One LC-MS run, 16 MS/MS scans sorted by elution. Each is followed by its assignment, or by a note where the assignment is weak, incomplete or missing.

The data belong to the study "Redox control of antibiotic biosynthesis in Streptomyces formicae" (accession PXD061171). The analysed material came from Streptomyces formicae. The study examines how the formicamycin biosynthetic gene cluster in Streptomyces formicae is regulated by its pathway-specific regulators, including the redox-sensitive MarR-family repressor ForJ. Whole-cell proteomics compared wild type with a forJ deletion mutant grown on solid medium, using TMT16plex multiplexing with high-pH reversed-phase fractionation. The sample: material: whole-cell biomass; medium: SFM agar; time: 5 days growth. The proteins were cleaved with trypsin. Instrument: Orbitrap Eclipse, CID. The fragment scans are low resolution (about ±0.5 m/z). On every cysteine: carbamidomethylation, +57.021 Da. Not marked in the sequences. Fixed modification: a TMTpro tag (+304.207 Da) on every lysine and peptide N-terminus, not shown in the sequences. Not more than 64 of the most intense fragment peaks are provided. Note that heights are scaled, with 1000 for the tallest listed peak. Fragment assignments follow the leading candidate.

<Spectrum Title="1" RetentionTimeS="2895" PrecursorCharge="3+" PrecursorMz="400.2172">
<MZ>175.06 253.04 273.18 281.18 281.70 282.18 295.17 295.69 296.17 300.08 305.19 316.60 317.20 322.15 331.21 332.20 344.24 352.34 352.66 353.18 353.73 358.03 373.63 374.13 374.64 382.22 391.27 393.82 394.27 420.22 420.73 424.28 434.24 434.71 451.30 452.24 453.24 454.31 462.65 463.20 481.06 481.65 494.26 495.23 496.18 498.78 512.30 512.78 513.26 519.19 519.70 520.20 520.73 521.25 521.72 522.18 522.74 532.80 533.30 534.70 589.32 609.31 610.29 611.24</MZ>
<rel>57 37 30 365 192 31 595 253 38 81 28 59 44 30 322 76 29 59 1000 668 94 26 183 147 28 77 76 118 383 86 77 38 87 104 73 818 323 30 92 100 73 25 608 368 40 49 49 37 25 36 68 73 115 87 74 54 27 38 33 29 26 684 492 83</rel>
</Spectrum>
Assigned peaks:
175.06  y1
331.21  y3
494.26  y4
609.31  y5
373.63  y6²⁺
452.24  b1
589.32  b2
295.17  b2²⁺
352.66  b3²⁺
434.71  b4²⁺
463.20  b5²⁺
424.28  a1
394.27  precursor-H2O³⁺
453.24  b1 M+1
Possible peptides:
1. FHDYGVR with an M+1 precursor: 0.98
Theoretical neutral mass: 1196.6263 Da
Protein match: Radical SAM protein (KY5_7297, A0A291QLJ1)
Observed mass: 1197.630 Da (M+1 peak)

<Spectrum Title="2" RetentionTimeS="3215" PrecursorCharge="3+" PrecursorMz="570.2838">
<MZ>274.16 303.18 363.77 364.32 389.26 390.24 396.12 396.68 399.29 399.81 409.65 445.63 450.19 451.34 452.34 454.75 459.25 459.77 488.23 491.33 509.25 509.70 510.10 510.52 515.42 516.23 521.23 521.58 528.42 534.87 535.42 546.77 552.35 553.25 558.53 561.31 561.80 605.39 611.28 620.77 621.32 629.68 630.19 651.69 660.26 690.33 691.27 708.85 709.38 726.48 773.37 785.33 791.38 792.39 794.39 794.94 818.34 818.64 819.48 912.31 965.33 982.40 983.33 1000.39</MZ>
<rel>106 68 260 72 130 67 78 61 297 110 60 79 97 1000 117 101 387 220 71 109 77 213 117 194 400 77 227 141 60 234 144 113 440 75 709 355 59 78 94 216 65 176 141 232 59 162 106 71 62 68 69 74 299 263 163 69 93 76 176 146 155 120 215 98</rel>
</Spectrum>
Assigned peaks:
274.16  y2
389.26  y3
488.23  y4
690.33  y6
791.38  y7
396.12  y7²⁺
491.33  b2
818.34  b5
459.25  b6²⁺
509.70  b7²⁺
611.28  b9²⁺
660.26  b10²⁺
773.37  y7-H2O
450.19  b6-H2O²⁺
558.53  b8-H2O²⁺
708.85  b11-H2O²⁺
Possible peptides:
1. GEPDDVTDSVDVR with an M+1 precursor: 0.99
Theoretical neutral mass: 1706.8284 Da
Protein match: Uncharacterized protein (KY5_3378c, A0A291QA49)
Observed mass: 1707.830 Da (M+1 peak)

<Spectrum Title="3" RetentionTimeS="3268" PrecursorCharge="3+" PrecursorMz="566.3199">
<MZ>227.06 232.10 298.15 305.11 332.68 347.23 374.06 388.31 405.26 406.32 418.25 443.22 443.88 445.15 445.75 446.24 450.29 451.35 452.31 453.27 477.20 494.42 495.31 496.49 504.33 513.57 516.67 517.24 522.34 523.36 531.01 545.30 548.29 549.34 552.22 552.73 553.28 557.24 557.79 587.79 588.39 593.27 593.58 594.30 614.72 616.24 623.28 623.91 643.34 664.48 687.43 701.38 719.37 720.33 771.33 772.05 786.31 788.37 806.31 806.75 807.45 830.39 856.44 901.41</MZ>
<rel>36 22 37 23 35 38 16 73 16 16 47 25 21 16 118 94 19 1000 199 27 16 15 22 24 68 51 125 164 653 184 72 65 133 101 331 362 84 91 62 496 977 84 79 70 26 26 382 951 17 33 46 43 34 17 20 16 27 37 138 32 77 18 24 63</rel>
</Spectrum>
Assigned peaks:
451.35  y1
522.34  y2
593.27  y3
664.48  y4
445.75  y6²⁺
418.25  b1
719.37  b4
806.31  b5
517.24  b7²⁺
552.73  b8²⁺
587.79  b9²⁺
623.28  b10²⁺
504.33  y2-H2O
701.38  b4-H2O
788.37  b5-H2O
523.36  y2 M+1
720.33  b4 M+1
Possible peptides:
1. LDADSPEAAAK with an M+1 precursor: 0.99
Theoretical neutral mass: 1694.9336 Da
Protein match: DUF2510 domain-containing protein (KY5_7023c, A0A291QK07)
Observed mass: 1695.938 Da (M+1 peak)

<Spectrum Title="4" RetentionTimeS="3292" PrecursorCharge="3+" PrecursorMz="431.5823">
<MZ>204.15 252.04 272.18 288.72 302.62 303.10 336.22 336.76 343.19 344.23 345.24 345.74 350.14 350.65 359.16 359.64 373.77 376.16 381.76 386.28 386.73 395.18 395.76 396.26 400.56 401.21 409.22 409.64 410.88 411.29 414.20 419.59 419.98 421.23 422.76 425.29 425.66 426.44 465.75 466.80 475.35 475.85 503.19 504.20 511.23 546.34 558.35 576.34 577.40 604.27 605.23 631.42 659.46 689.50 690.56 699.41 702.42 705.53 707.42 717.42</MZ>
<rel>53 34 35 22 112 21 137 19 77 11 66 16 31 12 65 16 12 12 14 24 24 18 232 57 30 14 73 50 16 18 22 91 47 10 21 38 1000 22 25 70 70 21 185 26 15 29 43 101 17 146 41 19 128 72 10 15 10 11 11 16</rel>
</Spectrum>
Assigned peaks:
272.18  y2
343.19  y3
503.19  y4
604.27  y5
302.62  y5²⁺
359.16  y6²⁺
475.35  b2
576.34  b3
689.50  b4
345.24  b4²⁺
395.76  b5²⁺
475.85  b6²⁺
558.35  b3-H2O
336.22  b4-H2O²⁺
425.66  precursor-H2O³⁺
504.20  y4 M+1
577.40  b3 M+1
605.23  y5 M+1
690.56  b4 M+1
Possible peptides:
1. AVTLTCAPR: 0.99
Theoretical neutral mass: 1291.7243 Da
Mass error: +0.6 ppm
Protein match: Probable subtilase-type protease inhibitor (sti, A0A291Q0S2)
Observed mass: 1291.725 Da

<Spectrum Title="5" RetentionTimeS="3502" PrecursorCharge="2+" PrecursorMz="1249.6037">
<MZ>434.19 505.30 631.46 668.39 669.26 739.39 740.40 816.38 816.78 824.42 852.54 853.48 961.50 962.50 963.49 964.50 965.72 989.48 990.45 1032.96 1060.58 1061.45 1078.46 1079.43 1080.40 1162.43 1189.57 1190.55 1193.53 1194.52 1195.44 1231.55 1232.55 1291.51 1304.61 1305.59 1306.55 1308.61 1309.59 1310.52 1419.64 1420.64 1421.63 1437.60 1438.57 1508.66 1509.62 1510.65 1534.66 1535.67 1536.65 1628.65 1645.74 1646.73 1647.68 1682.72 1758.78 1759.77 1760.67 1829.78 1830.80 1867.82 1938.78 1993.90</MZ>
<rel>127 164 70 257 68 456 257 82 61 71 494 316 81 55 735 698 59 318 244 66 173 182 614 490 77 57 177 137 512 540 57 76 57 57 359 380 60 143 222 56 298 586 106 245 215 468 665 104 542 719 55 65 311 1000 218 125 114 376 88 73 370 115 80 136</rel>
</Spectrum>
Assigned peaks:
631.46  y6
816.38  y8
963.49  y9
1078.46  y10
1193.53  y11
1308.61  y12
1437.60  y13
1508.66  y14
1645.74  y15
1758.78  y16
1829.78  y17
1032.96  y19²⁺
434.19  b1
505.30  b2
668.39  b3
739.39  b4
852.54  b5
989.48  b6
1060.58  b7
1189.57  b8
1304.61  b9
1419.64  b10
1534.66  b11
1061.45  y10-NH3
1291.51  y12-NH3
1628.65  y15-NH3
824.42  a5
961.50  a6
669.26  b3 M+1
740.40  b4 M+1
853.48  b5 M+1
990.45  b6 M+1
1079.43  y10 M+1
1190.55  b8 M+1
1438.57  y13 M+1
Possible peptides:
1. EAYALHAEDDDFGQAGTQVR with an M+1 precursor: 0.95
Theoretical neutral mass: 2496.1842 Da
Protein match: Catalase (KY5_5164c, A0A291QEZ8)
Observed mass: 2497.193 Da (M+1 peak)

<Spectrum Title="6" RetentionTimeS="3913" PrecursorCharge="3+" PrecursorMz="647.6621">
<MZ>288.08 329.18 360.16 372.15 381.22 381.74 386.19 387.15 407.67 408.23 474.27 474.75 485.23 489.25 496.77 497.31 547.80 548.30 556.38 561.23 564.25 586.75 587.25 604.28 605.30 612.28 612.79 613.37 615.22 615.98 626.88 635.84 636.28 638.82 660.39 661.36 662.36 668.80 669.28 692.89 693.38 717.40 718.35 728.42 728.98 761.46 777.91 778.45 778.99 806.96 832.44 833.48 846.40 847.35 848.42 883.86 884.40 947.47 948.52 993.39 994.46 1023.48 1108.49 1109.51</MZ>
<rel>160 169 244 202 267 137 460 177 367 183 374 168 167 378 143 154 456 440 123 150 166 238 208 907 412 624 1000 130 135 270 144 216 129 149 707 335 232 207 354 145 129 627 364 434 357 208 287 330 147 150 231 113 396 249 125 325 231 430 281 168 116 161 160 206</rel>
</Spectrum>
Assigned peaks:
360.16  y3
489.25  y4
604.28  y5
717.40  y6
846.40  y7
993.39  y8
497.31  y8²⁺
1108.49  y9
660.39  b4
761.46  b5
832.44  b6
947.47  b7
474.27  b7²⁺
547.80  b8²⁺
612.79  b9²⁺
669.28  b10²⁺
883.86  b14²⁺
587.25  y5-NH3
605.30  y5 M+1
661.36  b4 M+1
718.35  y6 M+1
833.48  b6 M+1
847.35  y7 M+1
948.52  b7 M+1
994.46  y8 M+1
Possible peptides:
1. AQGVTADFELDENAR with an M+1 precursor: 0.99
Theoretical neutral mass: 1938.9608 Da
Protein match: 3-isopropylmalate dehydratase small subunit (leuD, A0A291QGB7)
Observed mass: 1939.964 Da (M+1 peak)

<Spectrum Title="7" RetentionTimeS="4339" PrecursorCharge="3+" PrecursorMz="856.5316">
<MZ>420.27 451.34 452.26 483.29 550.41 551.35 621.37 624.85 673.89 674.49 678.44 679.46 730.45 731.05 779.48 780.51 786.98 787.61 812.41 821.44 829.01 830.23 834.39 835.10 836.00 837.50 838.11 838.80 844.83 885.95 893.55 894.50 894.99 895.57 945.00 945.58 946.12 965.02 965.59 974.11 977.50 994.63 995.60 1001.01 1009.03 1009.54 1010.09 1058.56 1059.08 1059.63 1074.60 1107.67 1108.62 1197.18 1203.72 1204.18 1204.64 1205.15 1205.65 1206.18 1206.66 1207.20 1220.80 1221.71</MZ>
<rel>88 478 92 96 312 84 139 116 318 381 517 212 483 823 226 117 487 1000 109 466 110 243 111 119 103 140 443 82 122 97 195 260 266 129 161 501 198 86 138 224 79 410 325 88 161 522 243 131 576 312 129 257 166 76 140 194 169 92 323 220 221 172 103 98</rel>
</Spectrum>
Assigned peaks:
451.34  y1
550.41  y2
621.37  y3
678.44  y4
779.48  y5
893.55  y6
994.63  y7
1107.67  y8
1220.80  y9
420.27  b1
965.59  b3
483.29  b3²⁺
673.89  b7²⁺
730.45  b8²⁺
786.98  b9²⁺
837.50  b10²⁺
894.50  b11²⁺
945.00  b12²⁺
1009.54  b14²⁺
1059.08  b15²⁺
977.50  y7-NH3
1203.72  y9-NH3
452.26  y1 M+1
551.35  y2 M+1
679.46  y4 M+1
780.51  y5 M+1
995.60  y7 M+1
1108.62  y8 M+1
1221.71  y9 M+1
Possible peptides:
1. DIKPANVIITNTGAVK with an M+1 precursor: 0.70
2. DIKPAN(deam)VIITNTGAVK: 0.25
Protein match: non-specific serine/threonine protein kinase (KY5_4130, A0A291QC53)
Observed mass: 2566.573 Da (M+1 peak)

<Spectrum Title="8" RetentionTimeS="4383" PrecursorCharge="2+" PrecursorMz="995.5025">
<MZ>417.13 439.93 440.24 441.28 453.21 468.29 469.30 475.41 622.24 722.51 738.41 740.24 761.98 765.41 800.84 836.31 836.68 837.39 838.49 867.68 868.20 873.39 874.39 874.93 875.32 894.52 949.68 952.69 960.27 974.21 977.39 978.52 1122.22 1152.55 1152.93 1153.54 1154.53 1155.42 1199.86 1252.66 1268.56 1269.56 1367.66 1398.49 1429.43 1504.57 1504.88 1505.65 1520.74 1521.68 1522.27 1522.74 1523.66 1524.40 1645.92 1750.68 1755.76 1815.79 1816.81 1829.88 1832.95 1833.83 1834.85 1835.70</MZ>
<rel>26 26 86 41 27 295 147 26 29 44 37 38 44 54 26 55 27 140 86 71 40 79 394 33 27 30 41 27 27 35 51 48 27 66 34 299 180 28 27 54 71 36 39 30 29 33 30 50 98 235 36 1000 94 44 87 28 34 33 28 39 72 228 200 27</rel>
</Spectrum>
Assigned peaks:
738.41  y6
1152.55  y10
1520.74  y14
468.29  b1
622.24  b3
836.31  b5
440.24  a1
Possible peptides:
1. YPGVDGVEEYTEGIR with an M+2 precursor: 0.45
2. something unlisted: 0.55
Observed mass: 1988.990 Da (M+2 peak)

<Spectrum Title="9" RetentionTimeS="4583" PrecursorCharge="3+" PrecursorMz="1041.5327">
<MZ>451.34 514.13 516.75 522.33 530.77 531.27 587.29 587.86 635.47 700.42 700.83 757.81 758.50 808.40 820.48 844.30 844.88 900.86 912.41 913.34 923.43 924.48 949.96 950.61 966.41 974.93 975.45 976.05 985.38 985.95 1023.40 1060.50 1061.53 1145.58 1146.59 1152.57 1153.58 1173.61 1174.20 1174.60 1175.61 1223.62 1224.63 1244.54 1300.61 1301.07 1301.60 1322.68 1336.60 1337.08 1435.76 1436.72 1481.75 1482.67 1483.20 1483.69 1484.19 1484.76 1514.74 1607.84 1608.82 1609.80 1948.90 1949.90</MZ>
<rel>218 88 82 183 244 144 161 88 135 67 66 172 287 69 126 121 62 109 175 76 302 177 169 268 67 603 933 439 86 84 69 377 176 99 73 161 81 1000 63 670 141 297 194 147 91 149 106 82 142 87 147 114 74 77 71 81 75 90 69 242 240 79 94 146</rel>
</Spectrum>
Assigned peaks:
451.34  y1
522.33  y2
635.47  y3
820.48  y5
1152.57  y8
1223.62  y9
1322.68  y10
1435.76  y11
1607.84  y13
1948.90  y16
975.45  y16²⁺
808.40  b4
923.43  b5
1060.50  b6
530.77  b6²⁺
1173.61  b7
587.29  b7²⁺
700.42  b9²⁺
1514.74  b10
757.81  b10²⁺
844.30  b12²⁺
900.86  b13²⁺
949.96  b14²⁺
985.38  b15²⁺
1244.54  b20²⁺
1301.07  b21²⁺
1145.58  a7
924.48  b5 M+1
1061.53  b6 M+1
1153.58  y8 M+1
1224.63  y9 M+1
1436.72  y11 M+1
1608.82  y13 M+1
Possible peptides:
1. QEVFDHIPEN(deam)GDLVADGCGQLAK with an M+1 precursor: 0.90
Theoretical neutral mass: 3120.5683 Da
Protein match: Glucose-1-phosphate cytidylyltransferase (KY5_0155c, A0A291Q0Y0)
Observed mass: 3121.576 Da (M+1 peak)

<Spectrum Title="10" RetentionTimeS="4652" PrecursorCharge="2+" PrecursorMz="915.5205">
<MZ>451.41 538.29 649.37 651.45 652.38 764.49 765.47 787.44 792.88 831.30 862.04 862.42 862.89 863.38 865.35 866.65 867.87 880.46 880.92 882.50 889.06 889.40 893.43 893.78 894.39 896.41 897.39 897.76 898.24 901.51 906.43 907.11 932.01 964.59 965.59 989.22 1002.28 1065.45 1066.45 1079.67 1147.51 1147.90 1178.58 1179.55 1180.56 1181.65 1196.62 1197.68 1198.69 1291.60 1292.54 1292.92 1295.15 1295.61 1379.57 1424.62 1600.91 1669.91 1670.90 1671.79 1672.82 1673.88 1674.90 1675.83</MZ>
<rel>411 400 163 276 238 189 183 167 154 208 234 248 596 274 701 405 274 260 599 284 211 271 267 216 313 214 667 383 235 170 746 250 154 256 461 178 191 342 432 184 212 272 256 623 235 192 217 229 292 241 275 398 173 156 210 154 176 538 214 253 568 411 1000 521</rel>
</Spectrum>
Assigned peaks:
451.41  y1
538.29  y2
651.45  y3
764.49  y4
893.43  y5
964.59  y6
1079.67  y7
649.37  b3
865.35  b5
1065.45  b7
1178.58  b8
1291.60  b9
906.43  precursor-H2O²⁺
Possible peptides:
1. TGWTDAEILSK with an M+1 precursor: 0.99
Theoretical neutral mass: 1828.0228 Da
Protein match: Putative Adenosine kinase (KY5_2143c, A0A291Q602)
Observed mass: 1829.026 Da (M+1 peak)

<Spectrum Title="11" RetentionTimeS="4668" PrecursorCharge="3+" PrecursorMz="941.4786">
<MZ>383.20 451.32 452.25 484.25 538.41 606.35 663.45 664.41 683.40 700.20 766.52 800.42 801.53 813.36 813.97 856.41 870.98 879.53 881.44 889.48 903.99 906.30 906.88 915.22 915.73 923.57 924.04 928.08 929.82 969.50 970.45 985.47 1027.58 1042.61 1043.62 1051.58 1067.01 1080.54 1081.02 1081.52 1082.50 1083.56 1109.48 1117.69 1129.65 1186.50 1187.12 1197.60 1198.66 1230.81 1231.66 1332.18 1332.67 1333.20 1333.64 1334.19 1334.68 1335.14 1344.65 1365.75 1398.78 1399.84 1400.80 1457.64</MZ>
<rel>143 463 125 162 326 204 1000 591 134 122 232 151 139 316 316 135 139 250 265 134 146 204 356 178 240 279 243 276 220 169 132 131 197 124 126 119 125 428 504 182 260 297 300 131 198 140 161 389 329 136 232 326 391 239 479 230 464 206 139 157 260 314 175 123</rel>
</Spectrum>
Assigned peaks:
451.32  y1
663.45  y3
800.42  y4
1365.75  y9
683.40  y9²⁺
1230.81  y19²⁺
606.35  b3
856.41  b5
969.50  b6
1082.50  b7
929.82  b15²⁺
813.36  b13²⁺ or y12²⁺
1197.60  y7 or b8
452.25  y1 M+1
970.45  b6 M+1
Possible peptides:
1. GEDYSLIDTTGPAFSYHPDK with an M+1 precursor: 0.99
Theoretical neutral mass: 2820.4103 Da
Protein match: Argininosuccinate synthase (argG, A0A291QN92)
Observed mass: 2821.414 Da (M+1 peak)

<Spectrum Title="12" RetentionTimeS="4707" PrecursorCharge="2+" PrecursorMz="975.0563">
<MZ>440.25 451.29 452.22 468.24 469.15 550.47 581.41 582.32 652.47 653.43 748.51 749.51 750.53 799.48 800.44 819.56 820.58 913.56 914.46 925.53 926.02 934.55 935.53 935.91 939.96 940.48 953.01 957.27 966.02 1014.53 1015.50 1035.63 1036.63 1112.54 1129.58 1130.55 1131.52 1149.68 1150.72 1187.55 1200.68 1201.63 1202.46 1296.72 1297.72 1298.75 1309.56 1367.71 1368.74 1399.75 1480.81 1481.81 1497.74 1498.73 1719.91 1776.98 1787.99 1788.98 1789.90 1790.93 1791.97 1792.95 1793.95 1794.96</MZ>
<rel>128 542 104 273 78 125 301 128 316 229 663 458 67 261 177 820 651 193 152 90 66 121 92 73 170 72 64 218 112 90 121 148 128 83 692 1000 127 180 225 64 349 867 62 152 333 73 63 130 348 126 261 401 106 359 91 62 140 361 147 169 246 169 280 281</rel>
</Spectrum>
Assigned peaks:
451.29  y1
550.47  y2
748.51  y4
819.56  y5
934.55  y6
1035.63  y7
1149.68  y8
1296.72  y9
1367.71  y10
1480.81  y11
468.24  b1
581.41  b2
652.47  b3
799.48  b4
913.56  b5
1014.53  b6
1129.58  b7
1200.68  b8
1297.72  b9
1497.74  b11
1112.54  b7-NH3
440.25  a1
452.22  y1 M+1
469.15  b1 M+1
582.32  b2 M+1
935.53  y6 M+1
1298.75  b9 M+1
Possible peptides:
1. YLAFNTDAPTVK with an M+1 precursor: 0.98
Theoretical neutral mass: 1947.0963 Da
Protein match: Putative lipoprotein oligopeptide binding protein (KY5_1458c, A0A291Q4Q0)
Observed mass: 1948.098 Da (M+1 peak)

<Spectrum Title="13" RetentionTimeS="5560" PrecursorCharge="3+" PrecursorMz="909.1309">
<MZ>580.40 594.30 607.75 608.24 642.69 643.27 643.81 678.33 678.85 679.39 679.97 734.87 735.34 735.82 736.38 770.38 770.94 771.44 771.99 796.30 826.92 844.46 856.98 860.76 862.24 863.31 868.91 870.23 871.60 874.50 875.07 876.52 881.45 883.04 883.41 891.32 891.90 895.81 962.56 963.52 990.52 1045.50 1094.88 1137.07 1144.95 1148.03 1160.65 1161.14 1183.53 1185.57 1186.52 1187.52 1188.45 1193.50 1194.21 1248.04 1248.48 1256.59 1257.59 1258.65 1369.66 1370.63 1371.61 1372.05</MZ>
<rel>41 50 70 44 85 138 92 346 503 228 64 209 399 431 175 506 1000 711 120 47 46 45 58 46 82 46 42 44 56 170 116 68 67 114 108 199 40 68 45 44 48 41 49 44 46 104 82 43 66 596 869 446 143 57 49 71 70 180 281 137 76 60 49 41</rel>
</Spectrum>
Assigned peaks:
862.24  y8
1185.57  y11
1256.59  y12
1369.66  y13
643.27  b10²⁺
678.85  b11²⁺
735.34  b12²⁺
770.38  b13²⁺
863.31  y8 M+1
1370.63  y13 M+1
Possible peptides:
1. SHQAAADLDAALAPLLDDAEAEGR with an M+1 precursor: 0.90
Theoretical neutral mass: 2723.3687 Da
Protein match: Alkaline phosphatase family protein (KY5_6939, A0A291QKA5)
Observed mass: 2724.371 Da (M+1 peak)

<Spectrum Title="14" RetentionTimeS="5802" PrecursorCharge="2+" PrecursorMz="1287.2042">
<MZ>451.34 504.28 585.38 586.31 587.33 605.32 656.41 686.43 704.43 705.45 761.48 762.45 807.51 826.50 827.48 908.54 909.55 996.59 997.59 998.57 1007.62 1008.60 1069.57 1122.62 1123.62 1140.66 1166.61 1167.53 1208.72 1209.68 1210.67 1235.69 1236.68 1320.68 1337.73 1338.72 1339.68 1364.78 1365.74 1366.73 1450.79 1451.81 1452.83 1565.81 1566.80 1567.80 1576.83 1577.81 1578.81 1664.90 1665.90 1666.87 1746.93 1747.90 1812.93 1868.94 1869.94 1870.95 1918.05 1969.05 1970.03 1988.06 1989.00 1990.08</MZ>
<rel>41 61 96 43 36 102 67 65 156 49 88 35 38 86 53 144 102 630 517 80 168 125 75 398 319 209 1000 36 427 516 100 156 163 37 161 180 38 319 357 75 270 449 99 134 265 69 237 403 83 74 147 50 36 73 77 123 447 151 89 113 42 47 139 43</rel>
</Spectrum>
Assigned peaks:
585.38  y5
656.41  y6
826.50  y8
996.59  y10
1208.72  y12
1337.73  y13
1450.79  y14
1565.81  y15
1664.90  y16
1868.94  y18
504.28  b3
605.32  b4
704.43  b5
761.48  b6
908.54  b7
1007.62  b8
1122.62  b9
1235.69  b10
1364.78  b11
1576.83  b13
1746.93  b15
1988.06  b18
1320.68  y13-NH3
686.43  b5-H2O
586.31  y5 M+1
705.45  b5 M+1
762.45  b6 M+1
827.48  y8 M+1
909.55  b7 M+1
1008.60  b8 M+1
1123.62  b9 M+1
Possible peptides:
1. AGATVGFVDIEPDGLGLAPEALR with an M+1 precursor: 0.99
Theoretical neutral mass: 2571.3869 Da
Protein match: Aminotransferase, DegT family (KY5_6967c, A0A291QKK9)
Observed mass: 2572.394 Da (M+1 peak)

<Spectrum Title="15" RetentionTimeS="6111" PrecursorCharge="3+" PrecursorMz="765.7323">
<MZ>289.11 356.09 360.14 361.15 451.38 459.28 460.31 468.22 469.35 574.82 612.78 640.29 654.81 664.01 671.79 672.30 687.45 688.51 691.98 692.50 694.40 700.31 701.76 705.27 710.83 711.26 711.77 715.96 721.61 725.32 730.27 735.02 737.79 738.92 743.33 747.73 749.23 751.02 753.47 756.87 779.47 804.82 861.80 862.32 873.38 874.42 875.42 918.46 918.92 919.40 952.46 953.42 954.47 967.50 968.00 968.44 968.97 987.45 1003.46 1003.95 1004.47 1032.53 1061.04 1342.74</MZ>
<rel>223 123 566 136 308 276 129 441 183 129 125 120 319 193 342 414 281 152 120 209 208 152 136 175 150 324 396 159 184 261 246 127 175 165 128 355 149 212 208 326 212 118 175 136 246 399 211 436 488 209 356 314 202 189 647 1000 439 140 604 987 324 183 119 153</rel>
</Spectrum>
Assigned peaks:
289.11  y3
360.14  y4
459.28  y5
687.45  y7
873.38  y8
671.79  y12²⁺
468.22  b1
952.46  b7
654.81  b10²⁺
711.26  b11²⁺
967.50  b15²⁺
1003.46  b16²⁺
361.15  y4 M+1
469.35  b1 M+1
688.51  y7 M+1
Possible peptides:
1. YPGGVSSPEELWDLVAGGR with an M+2 precursor: 0.85
2. something unlisted: 0.15
Theoretical neutral mass: 2292.1711 Da
Protein match: Malonyl CoA-acyl carrier protein transacylase (KY5_7338, A0A291QLG2)
Observed mass: 2294.175 Da (M+2 peak)

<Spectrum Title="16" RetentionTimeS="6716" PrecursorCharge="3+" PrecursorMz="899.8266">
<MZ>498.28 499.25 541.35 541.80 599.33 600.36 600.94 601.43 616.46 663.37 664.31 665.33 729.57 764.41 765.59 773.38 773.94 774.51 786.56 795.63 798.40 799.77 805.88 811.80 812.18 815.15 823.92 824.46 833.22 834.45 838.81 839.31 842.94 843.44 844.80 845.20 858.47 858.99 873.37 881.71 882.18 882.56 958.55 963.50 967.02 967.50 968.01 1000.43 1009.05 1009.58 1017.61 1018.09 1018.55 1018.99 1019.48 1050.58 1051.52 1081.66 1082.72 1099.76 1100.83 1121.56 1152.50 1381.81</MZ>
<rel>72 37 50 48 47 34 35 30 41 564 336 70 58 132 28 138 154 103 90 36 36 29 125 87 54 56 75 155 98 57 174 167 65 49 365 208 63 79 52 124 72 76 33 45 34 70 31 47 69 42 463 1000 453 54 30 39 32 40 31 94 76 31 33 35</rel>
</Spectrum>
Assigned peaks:
663.37  y6
764.41  y7
963.50  y9
1050.58  y10
616.46  b3
729.57  b4
786.56  b5
1099.76  b8
773.94  b12²⁺
824.46  b13²⁺
967.02  b16²⁺
1017.61  b17²⁺
881.71  b6-H2O
765.59  y7 M+1
1051.52  y10 M+1
1100.83  b8 M+1
Possible peptides:
1. IVVLGITVTCNATSAQTPGPFVF with an M+1 precursor: 0.85
2. something unlisted: 0.15
Theoretical neutral mass: 2695.4580 Da
Protein match: Uncharacterized protein (KY5_2297c, A0A291Q747)
Observed mass: 2696.458 Da (M+1 peak)